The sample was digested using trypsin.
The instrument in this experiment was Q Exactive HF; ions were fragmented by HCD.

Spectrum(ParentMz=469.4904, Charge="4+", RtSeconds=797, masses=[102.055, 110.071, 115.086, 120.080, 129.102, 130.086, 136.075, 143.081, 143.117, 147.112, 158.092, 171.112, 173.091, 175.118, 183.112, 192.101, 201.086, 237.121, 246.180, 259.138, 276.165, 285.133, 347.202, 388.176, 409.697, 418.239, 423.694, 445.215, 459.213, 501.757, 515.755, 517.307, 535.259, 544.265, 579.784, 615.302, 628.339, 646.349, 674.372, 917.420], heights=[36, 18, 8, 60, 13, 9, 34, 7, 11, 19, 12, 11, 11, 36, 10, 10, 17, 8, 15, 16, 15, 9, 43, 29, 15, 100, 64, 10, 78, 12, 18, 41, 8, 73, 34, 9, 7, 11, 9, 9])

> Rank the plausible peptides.
AGTHDVHGAALGAAEVAATR
Probability: 99%

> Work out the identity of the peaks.
  102.055 immonium E
  110.071 immonium H
  115.086 internal AA-28
  143.081 internal AA
  143.117 internal LG-28
  158.092 y1-17
  171.112 internal LG
  173.091 internal AT
  175.118 y1
  201.086 internal AE
  259.138 y2-17
  276.165 y2
  347.202 y3
  388.176 b8^2+
  418.239 y4
  423.694 b9^2+
  459.213 b10^2+
  515.755 b11^2+
  517.307 y5
  535.259 b12-18^2+
  544.265 b12^2+
  579.784 b13^2+
  615.302 b14^2+
  628.339 y6-18
  646.349 y6
  917.420 b10

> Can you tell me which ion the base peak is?
For m/z 418.239, the assignment is y4: the last 4 residues (AATR), charge 1+.

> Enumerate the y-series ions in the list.
y1, y2, y3, y4, y5 and y6.

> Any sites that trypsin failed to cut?
Zero missed sites.

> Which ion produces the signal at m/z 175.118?
The ion y1 gives the peak at m/z 175.118; it corresponds to the last residue (R), charge 1+.